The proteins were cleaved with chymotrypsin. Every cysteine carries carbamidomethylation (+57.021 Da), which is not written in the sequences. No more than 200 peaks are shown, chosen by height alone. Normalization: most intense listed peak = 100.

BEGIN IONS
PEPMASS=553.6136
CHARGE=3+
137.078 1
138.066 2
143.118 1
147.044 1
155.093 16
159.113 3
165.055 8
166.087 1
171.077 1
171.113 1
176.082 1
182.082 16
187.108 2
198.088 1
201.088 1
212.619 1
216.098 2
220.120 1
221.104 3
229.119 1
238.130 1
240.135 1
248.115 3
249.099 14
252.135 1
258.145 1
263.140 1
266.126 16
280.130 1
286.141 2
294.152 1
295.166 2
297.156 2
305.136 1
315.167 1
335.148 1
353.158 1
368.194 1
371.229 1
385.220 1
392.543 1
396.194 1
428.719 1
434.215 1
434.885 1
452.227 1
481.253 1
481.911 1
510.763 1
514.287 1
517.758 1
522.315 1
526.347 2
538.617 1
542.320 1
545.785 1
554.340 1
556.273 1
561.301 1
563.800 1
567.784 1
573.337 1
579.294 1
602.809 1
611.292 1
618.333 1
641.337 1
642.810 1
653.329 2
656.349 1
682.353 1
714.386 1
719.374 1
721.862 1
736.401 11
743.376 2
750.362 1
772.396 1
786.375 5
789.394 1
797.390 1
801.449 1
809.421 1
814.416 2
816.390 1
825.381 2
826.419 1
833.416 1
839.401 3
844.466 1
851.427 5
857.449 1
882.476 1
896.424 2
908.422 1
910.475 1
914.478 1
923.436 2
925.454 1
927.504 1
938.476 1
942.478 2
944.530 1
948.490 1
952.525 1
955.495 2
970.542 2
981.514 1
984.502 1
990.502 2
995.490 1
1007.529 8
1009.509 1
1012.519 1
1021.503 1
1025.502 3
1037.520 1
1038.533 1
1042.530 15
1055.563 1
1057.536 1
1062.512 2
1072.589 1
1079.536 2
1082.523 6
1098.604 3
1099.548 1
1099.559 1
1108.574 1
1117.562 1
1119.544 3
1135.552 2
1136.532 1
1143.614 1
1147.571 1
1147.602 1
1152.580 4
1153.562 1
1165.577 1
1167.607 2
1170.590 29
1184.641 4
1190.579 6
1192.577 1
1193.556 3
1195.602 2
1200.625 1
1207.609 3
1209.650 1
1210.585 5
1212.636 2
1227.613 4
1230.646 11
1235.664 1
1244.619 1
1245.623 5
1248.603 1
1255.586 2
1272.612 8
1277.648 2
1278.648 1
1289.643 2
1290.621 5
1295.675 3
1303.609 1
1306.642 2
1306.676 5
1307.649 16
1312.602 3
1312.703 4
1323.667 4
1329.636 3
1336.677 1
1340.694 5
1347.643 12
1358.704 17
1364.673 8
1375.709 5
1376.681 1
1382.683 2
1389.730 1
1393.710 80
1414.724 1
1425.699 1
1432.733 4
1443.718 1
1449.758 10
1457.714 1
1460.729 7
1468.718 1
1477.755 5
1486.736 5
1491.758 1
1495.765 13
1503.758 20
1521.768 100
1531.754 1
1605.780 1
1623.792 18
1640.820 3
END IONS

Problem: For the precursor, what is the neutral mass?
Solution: 1657.819 Da, calculated as (m/z − 1.00728) × 3.

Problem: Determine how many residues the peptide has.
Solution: Residues: 14.

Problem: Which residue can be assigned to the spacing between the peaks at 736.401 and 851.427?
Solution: The gap comes to 115.026. The residue that fits is aspartate (D), residue mass 115.027.

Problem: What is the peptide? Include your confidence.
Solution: HQSVAERDRLDGLY
Reliability: very high, 99%

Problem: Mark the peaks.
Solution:
m/z 182.082: y1
m/z 295.166: y2
m/z 736.401: y6
m/z 851.427: y7
m/z 1007.529: y8
m/z 1207.609: y10
m/z 1306.676: y11
m/z 1393.710: y12
m/z 1521.768: y13
m/z 266.126: b2
m/z 353.158: b3
m/z 452.227: b4
m/z 923.436: b8
m/z 1079.536: b9
m/z 1307.649: b11
m/z 1364.673: b12
m/z 1477.755: b13
m/z 719.374: y6-NH3
m/z 833.416: y7-H2O
m/z 990.502: y8-NH3
m/z 1119.544: y9-NH3
m/z 1190.579: y10-NH3
m/z 1375.709: y12-H2O
m/z 1376.681: y12-NH3
m/z 1503.758: y13-H2O
m/z 248.115: b2-H2O
m/z 249.099: b2-NH3
m/z 335.148: b3-H2O
m/z 434.215: b4-H2O
m/z 396.194: b7-NH3 2+
m/z 1062.512: b9-NH3
m/z 1289.643: b11-H2O
m/z 1290.621: b11-NH3
m/z 1347.643: b12-NH3
m/z 1460.729: b13-NH3
m/z 238.130: a2
m/z 1336.677: a12
m/z 1449.758: a13
m/z 143.118: int(VA-CO)
m/z 159.113: int(SV-CO)
m/z 171.113: int(VA)
m/z 187.108: int(SV)
m/z 198.088: int(QS-H2O)
m/z 201.088: int(AE)
m/z 216.098: int(QS)
m/z 229.119: int(LD)
m/z 240.135: int(SVA-H2O)
m/z 258.145: int(SVA)
m/z 286.141: int(LDG)
m/z 297.156: int(QSV-H2O)
m/z 315.167: int(QSV)
m/z 385.220: int(DRL)

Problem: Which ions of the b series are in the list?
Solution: b2, b3, b4, b8, b9, b11, b12 and b13.

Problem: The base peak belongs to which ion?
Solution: m/z 1521.768 represents y13, namely the last 13 residues (QSVAERDRLDGLY), charge 1+.

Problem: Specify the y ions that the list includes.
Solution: y1, y2, y6, y7, y8, y10, y11, y12 and y13.

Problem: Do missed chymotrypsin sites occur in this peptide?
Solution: 2 missed: after L10 and L13.